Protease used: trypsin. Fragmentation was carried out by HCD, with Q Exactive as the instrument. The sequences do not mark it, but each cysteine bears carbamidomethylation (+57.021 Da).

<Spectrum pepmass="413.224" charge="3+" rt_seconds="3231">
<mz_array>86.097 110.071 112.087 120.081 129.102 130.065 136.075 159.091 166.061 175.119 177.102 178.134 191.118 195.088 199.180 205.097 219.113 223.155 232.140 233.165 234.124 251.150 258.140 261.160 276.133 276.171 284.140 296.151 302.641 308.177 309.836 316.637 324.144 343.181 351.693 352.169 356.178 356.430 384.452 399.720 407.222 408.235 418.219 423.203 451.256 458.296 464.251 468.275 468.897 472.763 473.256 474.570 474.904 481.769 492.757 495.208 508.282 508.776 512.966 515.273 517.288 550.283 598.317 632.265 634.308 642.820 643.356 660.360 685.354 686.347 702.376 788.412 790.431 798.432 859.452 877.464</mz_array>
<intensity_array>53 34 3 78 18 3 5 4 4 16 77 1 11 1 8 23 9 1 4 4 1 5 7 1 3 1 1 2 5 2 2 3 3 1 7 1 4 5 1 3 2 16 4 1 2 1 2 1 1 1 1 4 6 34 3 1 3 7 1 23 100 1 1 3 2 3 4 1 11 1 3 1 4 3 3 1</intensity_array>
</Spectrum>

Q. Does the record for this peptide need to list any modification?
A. No modification to report.

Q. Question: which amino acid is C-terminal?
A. R, arginine.

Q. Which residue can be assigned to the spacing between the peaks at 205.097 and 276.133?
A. They sit 71.036 apart, and that matches alanine (A) (residue mass 71.037).

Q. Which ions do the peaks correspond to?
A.
mz,ion
175.119,y_1
468.275,y_3
308.177,y_4^2+
702.376,y_5
351.693,y_5^2+
408.235,y_6^2+
481.769,y_7^2+
517.288,y_8^2+
205.097,b_2
276.133,b_3
423.203,b_4
451.256,y_3-NH3
598.317,y_4-NH3
685.354,y_5-NH3
343.181,y_5-NH3^2+
798.432,y_6-NH3
399.720,y_6-NH3^2+
472.763,y_7-H2O^2+
473.256,y_7-NH3^2+
508.282,y_8-H2O^2+
508.776,y_8-NH3^2+
177.102,a_2
407.222,parent-H2O^3+
191.118,int. FA-CO
219.113,int. FA
233.165,int. FI-CO
261.160,int. FI
86.097,imm(L/I)
110.071,imm(H)
112.087,imm(R-NH3)
120.081,imm(F)

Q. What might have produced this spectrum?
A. GFAFISFHRR, probability 0.99

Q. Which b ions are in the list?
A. b2, b3 and b4.

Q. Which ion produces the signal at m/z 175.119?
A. mz=175.119; ion=y_1; description=the last residue (R), charge 1+